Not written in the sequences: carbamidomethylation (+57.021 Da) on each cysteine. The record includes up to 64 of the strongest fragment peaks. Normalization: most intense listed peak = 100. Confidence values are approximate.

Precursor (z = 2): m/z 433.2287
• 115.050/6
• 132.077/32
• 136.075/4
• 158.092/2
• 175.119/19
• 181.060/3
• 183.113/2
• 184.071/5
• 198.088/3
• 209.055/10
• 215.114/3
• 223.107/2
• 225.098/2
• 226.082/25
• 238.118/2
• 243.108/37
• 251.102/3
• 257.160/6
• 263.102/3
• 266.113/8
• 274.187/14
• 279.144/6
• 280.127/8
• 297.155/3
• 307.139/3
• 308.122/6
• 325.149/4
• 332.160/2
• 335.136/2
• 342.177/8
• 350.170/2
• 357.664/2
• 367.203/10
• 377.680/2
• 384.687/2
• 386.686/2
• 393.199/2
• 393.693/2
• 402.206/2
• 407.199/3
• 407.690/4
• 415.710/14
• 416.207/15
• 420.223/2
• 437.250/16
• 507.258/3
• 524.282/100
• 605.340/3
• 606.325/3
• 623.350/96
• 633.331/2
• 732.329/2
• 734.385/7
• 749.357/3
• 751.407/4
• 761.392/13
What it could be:
* NQVSYVR	99%
Mods: none
Formula: C37H60N12O12
Calculated mass: 864.4454 Da
Error: -2.9 ppm
Bond coverage: 6 of 6
Protein: Uncharacterized protein KIAA1143 (KIAA1143, Q96AT1)
Position in protein: 5-11
Measured neutral mass: 864.443 Da
Residues whose order the peaks leave open: none
Labelled peaks: 524.282: y4, 623.350: y5, 243.108: b2, 226.082: b2-NH3, 175.119: y1, 437.250: y3, 274.187: y2, 367.203: y6-H2O^2+, 342.177: b3, 734.385: y6-NH3, 257.160: y2-NH3, 325.149: b3-NH3, 136.075: immonium Y, 751.407: y6, 251.102: int SY, 606.325: y5-NH3, 507.258: y4-NH3, 215.114: a2, 605.340: y5-H2O, 332.160: int VSY-H2O, 420.223: y3-NH3, 350.170: int VSY, 225.098: b2-H2O, 223.107: int SY-CO, 158.092: y1-NH3

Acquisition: The specimen is from Homo sapiens. Protein digestion was performed with trypsin. Note that fragmentation was by HCD.